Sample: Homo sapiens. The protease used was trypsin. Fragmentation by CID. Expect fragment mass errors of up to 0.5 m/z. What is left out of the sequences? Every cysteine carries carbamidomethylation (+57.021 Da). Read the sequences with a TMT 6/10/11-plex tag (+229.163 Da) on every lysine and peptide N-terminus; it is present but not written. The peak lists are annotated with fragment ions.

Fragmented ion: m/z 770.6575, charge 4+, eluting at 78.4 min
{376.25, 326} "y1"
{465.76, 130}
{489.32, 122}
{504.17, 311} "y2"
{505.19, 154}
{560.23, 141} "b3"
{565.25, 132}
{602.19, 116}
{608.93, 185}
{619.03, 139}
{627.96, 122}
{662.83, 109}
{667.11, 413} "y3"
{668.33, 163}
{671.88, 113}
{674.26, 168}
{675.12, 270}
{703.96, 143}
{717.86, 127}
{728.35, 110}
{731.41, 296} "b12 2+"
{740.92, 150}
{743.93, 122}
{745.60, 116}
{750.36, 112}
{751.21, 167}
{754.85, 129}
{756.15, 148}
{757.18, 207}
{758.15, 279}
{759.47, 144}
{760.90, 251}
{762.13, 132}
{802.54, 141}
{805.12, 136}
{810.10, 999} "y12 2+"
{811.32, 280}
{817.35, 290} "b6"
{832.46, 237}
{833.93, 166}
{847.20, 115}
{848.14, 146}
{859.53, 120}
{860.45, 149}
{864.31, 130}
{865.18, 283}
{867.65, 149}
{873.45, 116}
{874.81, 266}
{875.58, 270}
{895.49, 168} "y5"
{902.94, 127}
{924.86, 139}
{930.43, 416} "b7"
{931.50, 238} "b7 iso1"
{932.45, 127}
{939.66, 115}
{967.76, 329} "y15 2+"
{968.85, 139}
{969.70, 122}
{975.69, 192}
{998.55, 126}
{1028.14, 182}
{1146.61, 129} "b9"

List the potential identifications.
{"CAVGSILSEGEESPSPELIDLYQK": "almost certain"}

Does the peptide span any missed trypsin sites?
None.

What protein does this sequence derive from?
Testis-expressed protein 264 (TEX264, Q9Y6I9), residues 94 to 117.

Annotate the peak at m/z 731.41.
The peak at m/z 731.41 is b12 2+: the first 12 residues (CAVGSILSEGEE), charge 2+.

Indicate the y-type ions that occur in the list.
y1, y2, y3, y5, y12 and y15.